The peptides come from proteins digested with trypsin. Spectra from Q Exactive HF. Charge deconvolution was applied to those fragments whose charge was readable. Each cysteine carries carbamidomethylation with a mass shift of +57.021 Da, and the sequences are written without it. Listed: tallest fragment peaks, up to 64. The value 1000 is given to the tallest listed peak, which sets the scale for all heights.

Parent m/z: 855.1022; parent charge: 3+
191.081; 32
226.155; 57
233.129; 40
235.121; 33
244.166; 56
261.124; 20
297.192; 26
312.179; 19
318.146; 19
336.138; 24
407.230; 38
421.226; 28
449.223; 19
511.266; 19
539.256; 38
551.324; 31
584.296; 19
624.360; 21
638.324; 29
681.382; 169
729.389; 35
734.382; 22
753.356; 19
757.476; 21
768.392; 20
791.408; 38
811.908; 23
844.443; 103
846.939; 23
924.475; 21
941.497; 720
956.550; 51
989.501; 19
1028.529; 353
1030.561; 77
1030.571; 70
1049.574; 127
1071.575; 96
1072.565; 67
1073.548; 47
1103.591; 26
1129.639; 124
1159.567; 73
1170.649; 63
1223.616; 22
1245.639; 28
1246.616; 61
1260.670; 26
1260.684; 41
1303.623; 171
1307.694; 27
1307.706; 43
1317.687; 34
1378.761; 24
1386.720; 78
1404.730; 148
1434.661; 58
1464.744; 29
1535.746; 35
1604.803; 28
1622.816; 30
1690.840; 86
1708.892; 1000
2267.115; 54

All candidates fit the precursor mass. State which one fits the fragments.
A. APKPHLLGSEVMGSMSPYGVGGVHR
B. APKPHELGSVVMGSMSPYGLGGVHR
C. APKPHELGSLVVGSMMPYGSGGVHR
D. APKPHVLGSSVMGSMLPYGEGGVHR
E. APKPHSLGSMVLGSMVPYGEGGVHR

Answer: A
Tally of matched b and y ions: 21 for A, 4 for B, 7 for C, 4 for D and 4 for E.

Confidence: near certain, 99%
Annotated peaks:
* 312.18 = y2
* 624.36 = y6
* 681.38 = y7
* 844.44 = y8
* 941.50 = y9
* 1028.53 = y10
* 1159.57 = y11
* 1246.62 = y12
* 1303.62 = y13
* 1434.66 = y14
* 2267.12 = y22
* 297.19 = b3
* 757.48 = b7
* 1030.57 = b10
* 1129.64 = b11
* 1260.67 = b12
* 1317.69 = b13
* 1404.73 = b14
* 768.39 = b15(2+)
* 1622.82 = b16
* 811.91 = b16(2+)
* 924.48 = y9-NH3
* 1386.72 = b14-H2O
* 1604.80 = b16-H2O
* 226.16 = PK internal
* 233.13 = PY-CO internal
* 235.12 = PH internal
* 261.12 = PY internal
* 318.15 = PYG internal